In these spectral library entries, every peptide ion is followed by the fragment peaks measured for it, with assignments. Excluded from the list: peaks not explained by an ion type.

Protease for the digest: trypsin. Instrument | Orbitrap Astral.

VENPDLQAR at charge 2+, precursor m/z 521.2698
(175.119 10) [y(1)]
(201.123 54) [a(2)]
(213.086 6) [internal PD]
(226.082 10) [internal EN-H2O]
(229.118 72) [b(2)]
(244.092 7) [internal EN]
(246.156 7) [y(2)]
(341.185 4) [y(6)-H2O 2+]
(343.160 9) [b(3)]
(350.192 41) [y(6) 2+]
(374.213 7) [y(3)]
(398.701 6) [y(7)-NH3 2+]
(407.214 5) [y(7) 2+]
(487.298 27) [y(4)]
(602.325 16) [y(5)]
(682.349 5) [y(6)-NH3]
(699.377 100) [y(6)]
(813.420 64) [y(7)]
(942.463 11) [y(8)]
Certainty: confident, 99%

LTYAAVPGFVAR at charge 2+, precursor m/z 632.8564
(120.081 14) [immonium F]
(136.076 38) [immonium Y]
(175.119 6) [y(1)]
(187.144 12) [a(2)]
(197.128 6) [b(2)-H2O]
(207.113 7) [internal YA-CO]
(215.139 13) [b(2)]
(235.107 10) [internal YA]
(306.145 20) [internal YAA]
(318.144 5) [internal TYA-H2O]
(323.686 4) [y(6) 2+]
(336.155 12) [internal TYA]
(360.191 20) [b(3)-H2O]
(378.203 4) [b(3)]
(401.217 5) [internal VPGF]
(405.212 5) [internal YAAV]
(407.192 15) [internal TYAA]
(449.239 5) [b(4)]
(502.265 7) [b(5)-H2O]
(520.275 5) [b(5)]
(549.311 4) [y(5)]
(646.366 100) [y(6)]
(745.435 20) [y(7)]
(816.471 32) [y(8)]
(887.510 25) [y(9)]
(1050.575 8) [y(10)]
(1051.579 10) [y(10) iso1]
Certainty: confident, 99%

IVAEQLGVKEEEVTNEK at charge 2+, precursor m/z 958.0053
(129.102 36) [y(1)-H2O]
(147.112 30) [y(1)]
(185.164 78) [a(2)]
(213.159 84) [b(2)]
(258.144 25) [y(2)-H2O]
(284.197 35) [b(3)]
(329.145 52) [internal AEQ]
(390.197 62) [y(3)]
(413.239 35) [b(4)]
(491.245 97) [y(4)]
(541.297 38) [b(5)]
(590.313 39) [y(5)]
(743.375 39) [y(13)-NH3 2+]
(751.887 29) [y(13) 2+]
(848.396 30) [y(7)]
(851.926 74) [y(15) 2+]
(884.948 31) [b(16) 2+]
(977.438 33) [y(8)]
(1088.511 28) [y(9)-NH3]
(1105.535 40) [y(9)]
(1261.623 100) [y(11)]
(1702.854 25) [y(15)]
Certainty: confident, 99%

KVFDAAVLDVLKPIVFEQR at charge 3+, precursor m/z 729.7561
(175.118 14) [y(1)]
(211.144 11) [b(2)-NH3]
(228.170 9) [b(2)]
(229.118 8) [internal LD]
(242.186 7) [internal LK]
(303.177 12) [y(2)]
(444.750 10) [y(7) 2+]
(457.278 7) [internal PIVF]
(500.283 7) [y(8)-NH3 2+]
(504.244 11) [internal VFEQ]
(508.797 10) [y(8) 2+]
(579.288 9) [y(4)]
(678.354 13) [y(5)]
(731.408 17) [b(7)]
(849.500 11) [y(15) 2+]
(888.492 100) [y(7)]
(959.518 17) [b(9)]
(980.548 35) [y(17) 2+]
(1016.586 18) [y(8)]
(1058.589 10) [b(10)]
(1129.671 11) [y(9)]
(1171.672 9) [b(11)]
Certainty: confident, 99%